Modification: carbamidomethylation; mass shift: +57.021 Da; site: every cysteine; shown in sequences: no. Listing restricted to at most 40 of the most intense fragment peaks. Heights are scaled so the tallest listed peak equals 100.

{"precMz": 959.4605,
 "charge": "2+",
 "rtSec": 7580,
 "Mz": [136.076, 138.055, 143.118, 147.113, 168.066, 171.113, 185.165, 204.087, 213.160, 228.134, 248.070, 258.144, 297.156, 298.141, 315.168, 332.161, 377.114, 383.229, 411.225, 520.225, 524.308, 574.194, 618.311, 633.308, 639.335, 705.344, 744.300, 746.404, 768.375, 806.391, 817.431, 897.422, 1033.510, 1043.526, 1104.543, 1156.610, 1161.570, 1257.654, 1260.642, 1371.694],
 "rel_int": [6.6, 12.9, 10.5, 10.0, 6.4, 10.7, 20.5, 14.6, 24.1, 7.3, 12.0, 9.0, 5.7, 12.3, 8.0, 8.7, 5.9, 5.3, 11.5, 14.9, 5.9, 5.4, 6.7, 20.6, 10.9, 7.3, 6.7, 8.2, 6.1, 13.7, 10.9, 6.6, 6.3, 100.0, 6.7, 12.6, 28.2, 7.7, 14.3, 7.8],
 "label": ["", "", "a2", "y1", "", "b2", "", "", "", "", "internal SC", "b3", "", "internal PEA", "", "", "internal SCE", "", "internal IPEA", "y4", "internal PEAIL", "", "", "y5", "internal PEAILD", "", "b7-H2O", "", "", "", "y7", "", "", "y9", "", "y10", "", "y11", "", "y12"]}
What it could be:
* GISCENTIPEAILDEEK (prob. 99%)
Mods: only the fixed ones | Calculated mass: 1916.9037 Da | Share of listed intensity explained: 55% | Bonds covered: 10 of 16 | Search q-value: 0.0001 | Protein: CCHC-type domain-containing protein (CELE_F15D4.5, Q93513) | Organism: Caenorhabditis elegans | Observed mass: 1916.906 Da | Order taken from the database: G1-I2, C4-E5, P9-E10, A11-I12, D14-E16

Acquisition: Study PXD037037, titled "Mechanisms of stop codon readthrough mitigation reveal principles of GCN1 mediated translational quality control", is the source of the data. Species in the dataset: Caenorhabditis elegans and Homo sapiens. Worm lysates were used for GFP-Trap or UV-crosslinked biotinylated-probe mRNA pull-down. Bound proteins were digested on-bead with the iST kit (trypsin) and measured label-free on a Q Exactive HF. The digestion used trypsin. Acquisition details: instrument Q Exactive HF, fragmentation HCD.